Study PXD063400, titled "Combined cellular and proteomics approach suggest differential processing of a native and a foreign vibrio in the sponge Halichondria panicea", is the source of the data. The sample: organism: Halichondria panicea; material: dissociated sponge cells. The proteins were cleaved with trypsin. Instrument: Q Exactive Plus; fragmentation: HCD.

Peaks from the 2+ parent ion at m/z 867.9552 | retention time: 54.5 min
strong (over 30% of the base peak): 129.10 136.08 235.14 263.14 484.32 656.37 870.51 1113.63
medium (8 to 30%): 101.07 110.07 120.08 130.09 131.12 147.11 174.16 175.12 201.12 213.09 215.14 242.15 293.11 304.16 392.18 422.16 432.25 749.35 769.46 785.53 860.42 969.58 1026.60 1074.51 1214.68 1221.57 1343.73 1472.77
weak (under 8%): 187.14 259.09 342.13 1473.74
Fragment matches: 175.12 y1+ +R | 484.32 y4+ +PVL | 656.37 y6+ +GD | 769.46 y7+ +I | 870.51 y8+ +T | 969.58 y9+ +V | 1026.60 y10+ +G | 1113.63 y11+ +S | 1214.68 y12+ +T | 1343.73 y13+ +E | 1472.77 y14+ +E | 263.14 b2+ +VY | 392.18 b3+ +E | 235.14 a2+ | 187.14 int TI-CO | 201.12 int VT | 213.09 int DP | 215.14 int TI | 259.09 int EE | 293.11 int YE | 422.16 int YEE | 136.08 immonium Y
Rank 1: VYEETSGVTIGDPVLR
Probability: 99%
Elemental formula: C76H123N19O27; Intensity explained: 66%; Observed mass: 1733.896 Da; Specificity: one end was not made by the enzyme; Order not fixed by the main ion series: V1-Y2, G11-D12, P13-L15